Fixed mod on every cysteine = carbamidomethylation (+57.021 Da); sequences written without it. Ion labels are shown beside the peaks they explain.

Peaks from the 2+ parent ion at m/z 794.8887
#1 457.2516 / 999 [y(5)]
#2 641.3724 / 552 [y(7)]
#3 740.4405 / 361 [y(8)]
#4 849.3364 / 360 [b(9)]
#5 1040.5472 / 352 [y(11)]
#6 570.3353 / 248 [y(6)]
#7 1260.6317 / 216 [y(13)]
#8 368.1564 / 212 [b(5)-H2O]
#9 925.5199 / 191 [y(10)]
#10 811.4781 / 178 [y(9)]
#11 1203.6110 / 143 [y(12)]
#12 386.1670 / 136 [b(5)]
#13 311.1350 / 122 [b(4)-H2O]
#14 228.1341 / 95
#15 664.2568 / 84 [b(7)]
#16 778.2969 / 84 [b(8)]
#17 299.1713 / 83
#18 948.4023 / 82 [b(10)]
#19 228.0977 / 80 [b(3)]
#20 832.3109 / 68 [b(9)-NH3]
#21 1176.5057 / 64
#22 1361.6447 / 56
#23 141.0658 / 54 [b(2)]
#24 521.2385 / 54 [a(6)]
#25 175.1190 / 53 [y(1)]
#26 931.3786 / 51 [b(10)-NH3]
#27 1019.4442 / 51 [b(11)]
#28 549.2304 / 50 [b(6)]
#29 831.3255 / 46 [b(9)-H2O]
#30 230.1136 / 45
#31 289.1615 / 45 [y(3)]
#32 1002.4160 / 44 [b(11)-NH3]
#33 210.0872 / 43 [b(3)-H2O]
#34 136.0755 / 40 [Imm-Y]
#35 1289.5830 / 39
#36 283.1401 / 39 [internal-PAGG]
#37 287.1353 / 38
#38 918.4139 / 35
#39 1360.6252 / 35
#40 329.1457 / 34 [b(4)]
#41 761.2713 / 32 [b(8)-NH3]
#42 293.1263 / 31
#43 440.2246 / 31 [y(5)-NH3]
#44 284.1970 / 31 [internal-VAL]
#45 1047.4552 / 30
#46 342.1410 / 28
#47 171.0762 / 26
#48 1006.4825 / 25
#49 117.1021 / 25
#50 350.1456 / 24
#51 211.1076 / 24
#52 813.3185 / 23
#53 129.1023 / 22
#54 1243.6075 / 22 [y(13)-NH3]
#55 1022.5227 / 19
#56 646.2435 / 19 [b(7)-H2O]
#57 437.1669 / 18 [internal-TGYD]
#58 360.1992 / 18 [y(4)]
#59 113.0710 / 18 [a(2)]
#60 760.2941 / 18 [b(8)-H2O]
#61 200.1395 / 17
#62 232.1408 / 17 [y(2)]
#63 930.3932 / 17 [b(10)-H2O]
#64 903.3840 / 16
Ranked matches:
1. [Delta:H(2)C(2)]-GGSTGYDNAVALPAGGR: more likely than not, 75%
Measured neutral mass: 1587.763 Da

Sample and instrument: The biological material was derived from Nicotiana benthamiana. Conditions of this sample: material: leaf nuclear fractions and isolated Cajal bodies; extract: fluorescence-activated sorted nuclei and particles, crosslink reversed; method: label-free, Orbitrap Exploris 480, top20 HCD; pooled peak list. The digesting enzyme was trypsin. Charge deconvolution was applied to those fragments whose charge was readable.